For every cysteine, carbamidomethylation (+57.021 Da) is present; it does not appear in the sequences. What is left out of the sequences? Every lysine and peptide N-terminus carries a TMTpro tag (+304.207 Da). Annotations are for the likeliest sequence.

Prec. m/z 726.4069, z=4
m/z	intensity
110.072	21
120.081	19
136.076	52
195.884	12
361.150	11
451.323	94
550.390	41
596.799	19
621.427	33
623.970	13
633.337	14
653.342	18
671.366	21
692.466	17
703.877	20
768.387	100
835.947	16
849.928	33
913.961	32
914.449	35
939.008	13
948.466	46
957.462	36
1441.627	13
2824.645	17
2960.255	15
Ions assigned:
136.076  Imm-Y
451.323  y1
550.390  y2
596.799  b7++
621.427  y3
653.342  b8++
692.466  y4
703.877  b9++
768.387  b10++
849.928  b11++
913.961  b12++
948.466  b13-H2O++
957.462  b13++
Top candidate: VWSRDEDITEYQSILAAAVK (very strong, 99%)
Mods: only the fixed ones
Molecular formula: C118[13C]14H210N28[15N]4O40
Precursor error: +8.7 ppm
Matched intensity: 71%
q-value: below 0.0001
Source protein: Glutathione S-transferase kappa 1 (Gstk1, Q9DCM2)
Taxon: Mus musculus

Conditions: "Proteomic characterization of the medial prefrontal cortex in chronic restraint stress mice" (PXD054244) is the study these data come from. The sample material stems from Mus musculus. Recorded for this sample: material: medial prefrontal cortex. The enzyme used for digestion was trypsin. What were the spectra measured on? Orbitrap Fusion Lumos.